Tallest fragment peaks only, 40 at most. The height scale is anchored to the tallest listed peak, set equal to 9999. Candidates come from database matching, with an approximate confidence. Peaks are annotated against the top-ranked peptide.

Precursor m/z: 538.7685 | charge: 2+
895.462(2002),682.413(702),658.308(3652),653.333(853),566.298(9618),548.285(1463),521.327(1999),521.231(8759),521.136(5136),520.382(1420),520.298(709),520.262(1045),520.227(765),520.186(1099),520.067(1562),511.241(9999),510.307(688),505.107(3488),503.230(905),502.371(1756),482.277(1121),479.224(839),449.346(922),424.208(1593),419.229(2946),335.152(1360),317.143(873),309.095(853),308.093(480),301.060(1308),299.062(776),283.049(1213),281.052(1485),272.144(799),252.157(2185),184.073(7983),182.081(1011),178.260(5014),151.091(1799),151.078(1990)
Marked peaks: 182.081 -> y1; 424.208 -> y3; 511.241 -> y4; 658.308 -> y5; 419.229 -> b4; 566.298 -> b5; 653.333 -> b6; 895.462 -> b8; 548.285 -> b5-H2O
Leading candidate: GTLFFSLEY
Conf.: 99%
Other candidates: n/a
PTMs: none
Formula: C53H73N9O15
Calculated mass: 1075.5226 Da
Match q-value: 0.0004
Protein: Synaptotagmin-4 (SYT4, Q9H2B2)
Species: Homo sapiens
Neutral mass: 1075.522 Da

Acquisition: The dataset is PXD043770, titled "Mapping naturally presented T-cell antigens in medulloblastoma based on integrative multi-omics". organism=Homo sapiens. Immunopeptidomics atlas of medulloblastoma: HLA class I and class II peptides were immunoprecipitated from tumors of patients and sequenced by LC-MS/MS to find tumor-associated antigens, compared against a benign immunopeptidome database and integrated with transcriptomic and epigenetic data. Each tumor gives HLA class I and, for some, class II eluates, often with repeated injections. The sample: material: brain tumor tissue; clinical group: medulloblastoma; extract: HLA class I immunoprecipitation (W6/32). Protease: none. Acquired on Orbitrap Fusion Lumos with CID.